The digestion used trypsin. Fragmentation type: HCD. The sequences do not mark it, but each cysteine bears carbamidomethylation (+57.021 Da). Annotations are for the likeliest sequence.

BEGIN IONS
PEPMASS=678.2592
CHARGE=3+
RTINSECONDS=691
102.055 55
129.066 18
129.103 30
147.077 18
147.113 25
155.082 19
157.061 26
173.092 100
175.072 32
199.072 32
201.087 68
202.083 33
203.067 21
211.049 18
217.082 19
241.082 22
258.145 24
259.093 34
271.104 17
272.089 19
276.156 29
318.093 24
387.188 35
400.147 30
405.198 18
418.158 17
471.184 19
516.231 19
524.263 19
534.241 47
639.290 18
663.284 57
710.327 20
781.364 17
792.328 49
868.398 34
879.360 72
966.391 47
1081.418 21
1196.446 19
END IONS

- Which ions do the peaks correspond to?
  a2 at 173.092, y7 at 879.360, b2 at 201.087, y5 at 663.284, imm. E at 102.055, y6 at 792.328, y8 at 966.391, y4 at 534.241, y3-H2O at 387.188, internal EE at 259.093, internal SN at 202.083, internal SS at 175.072, internal ES-H2O at 199.072, y1-H2O at 129.103, y2 at 276.156, internal SS-H2O at 157.061, y1 at 147.113, y2-H2O at 258.145, internal SDD at 318.093, internal EE-H2O at 241.082, y9 at 1081.418, internal SD at 203.067, y4-H2O at 516.231, y10 at 1196.446, b5-H2O at 471.184, internal ES at 217.082, internal SS-CO at 147.077, y3 at 405.198, internal ESSN at 418.158

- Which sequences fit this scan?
  AESSNSSSSDDSSEEEEEK (prob. 0.99)

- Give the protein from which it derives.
  Nucleolar and coiled-body phosphoprotein 1 (NOLC1, Q14978), residues 514 to 532.

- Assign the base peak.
  Ion a2 is the peak at m/z 173.092: the first 2 residues (AE), charge 1+, minus CO.